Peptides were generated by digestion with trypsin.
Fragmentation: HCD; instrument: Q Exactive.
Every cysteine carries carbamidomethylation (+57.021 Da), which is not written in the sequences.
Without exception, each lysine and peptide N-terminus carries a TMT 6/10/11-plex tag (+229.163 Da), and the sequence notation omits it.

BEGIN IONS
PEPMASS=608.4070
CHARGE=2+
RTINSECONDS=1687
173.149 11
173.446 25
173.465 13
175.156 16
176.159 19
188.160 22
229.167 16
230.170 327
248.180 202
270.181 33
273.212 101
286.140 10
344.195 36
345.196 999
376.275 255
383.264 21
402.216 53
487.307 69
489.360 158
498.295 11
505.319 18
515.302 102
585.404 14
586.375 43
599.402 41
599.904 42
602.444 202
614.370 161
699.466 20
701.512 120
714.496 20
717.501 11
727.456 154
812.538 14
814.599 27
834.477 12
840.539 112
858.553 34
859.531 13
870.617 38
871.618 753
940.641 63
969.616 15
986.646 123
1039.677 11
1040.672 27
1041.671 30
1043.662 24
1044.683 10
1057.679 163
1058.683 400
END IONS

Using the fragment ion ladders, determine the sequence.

The precursor ion (m/z 608.4070, charge 2+) has a neutral mass of 1214.799 Da.

y-ion ladder, read starting at the C-terminus, from H2O plus a proton (19.018):
y1 376.275: +357.257 = K(+229.16)
y2 489.360: +113.085 = L/I
y3 602.444: +113.084 = L/I
y4 701.512: +99.068 = V
y5 814.599: +113.087 = L/I
y6 871.618: +57.019 = G
End of the y ladder to MH+: 344.19 = perhaps D, after taking off the terminal +229.16

Here is the b series, read from the N-terminus and starting from a proton (1.007):
b1 345.196: +344.189 = perhaps D, after taking off the terminal +229.16
b2 402.216: +57.020 = G
b3 515.302: +113.086 = L/I
b4 614.370: +99.068 = V
b5 727.456: +113.086 = L/I
b6 840.539: +113.083 = L/I
Remainder from the last b ion to MH+ minus water: 357.26 = K(+229.16)

From these steps alone: [344.189]GLVLLK. L is written for L/I.

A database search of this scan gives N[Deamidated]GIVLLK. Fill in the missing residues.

The gap of 344.189 is [TMT6plex]-N[Deamidated], calculated 344.190.
Total: 1214.800 Da calculated, 1214.799 Da from the precursor.

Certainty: confident
Fragment assignments:
- 345.196: b1
- 871.618: y6
- 230.170: cleaved tag
- 376.275: y1
- 602.444: y3
- 614.370: b4
- 489.360: y2
- 727.456: b5
- 701.512: y4
- 840.539: b6
- 515.302: b3
- 487.307: a3
- 402.216: b2
- 586.375: a4
- 599.904: precursor-H2O++ isotope
- 599.402: precursor-H2O++
- 270.181: int(GIV)
- 814.599: y5
- 383.264: int(GIVL)